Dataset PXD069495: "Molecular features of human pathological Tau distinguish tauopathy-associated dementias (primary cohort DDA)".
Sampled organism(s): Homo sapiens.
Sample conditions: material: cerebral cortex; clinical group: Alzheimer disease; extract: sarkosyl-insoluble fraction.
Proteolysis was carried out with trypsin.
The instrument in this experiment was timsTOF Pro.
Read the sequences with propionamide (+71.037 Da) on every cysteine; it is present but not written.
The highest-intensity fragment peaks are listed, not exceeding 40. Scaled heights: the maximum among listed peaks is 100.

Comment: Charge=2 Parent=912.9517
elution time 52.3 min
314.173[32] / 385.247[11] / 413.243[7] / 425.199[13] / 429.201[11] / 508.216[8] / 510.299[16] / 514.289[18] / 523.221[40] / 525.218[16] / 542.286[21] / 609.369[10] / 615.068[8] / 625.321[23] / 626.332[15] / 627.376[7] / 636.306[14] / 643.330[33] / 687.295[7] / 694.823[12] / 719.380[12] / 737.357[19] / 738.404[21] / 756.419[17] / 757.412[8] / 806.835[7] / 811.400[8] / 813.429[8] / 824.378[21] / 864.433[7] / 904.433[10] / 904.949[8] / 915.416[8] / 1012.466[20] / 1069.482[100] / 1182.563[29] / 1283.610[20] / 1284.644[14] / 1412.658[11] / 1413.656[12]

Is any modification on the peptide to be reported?
No, there is none to report.

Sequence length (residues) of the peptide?
Residue count: 17.

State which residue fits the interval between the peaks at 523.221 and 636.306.
The peaks are 113.085 apart, matching leucine or isoleucine (L/I) with residue mass 113.084.

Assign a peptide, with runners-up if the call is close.
1. LEAVETLGSTSTICSDK, 0.99

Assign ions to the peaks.
b3	314.17
a4	385.25
b4	413.24
int. EAVE	429.20
a5	514.29
y4	523.22
b5	542.29
b6-H2O	625.32
y5	636.31
b6	643.33
y6	737.36
b7-H2O	738.40
b7	756.42
b8	813.43
y7	824.38
prec-NH3(2+)	904.43
y9	1012.47
y10	1069.48
y11	1182.56
y12	1283.61
b13-H2O	1284.64
y13	1412.66
y13+i	1413.66

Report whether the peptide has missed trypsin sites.
None.

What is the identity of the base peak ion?
m/z 1069.482, ion y10, the last 10 residues (GSTSTICSDK), charge 1+.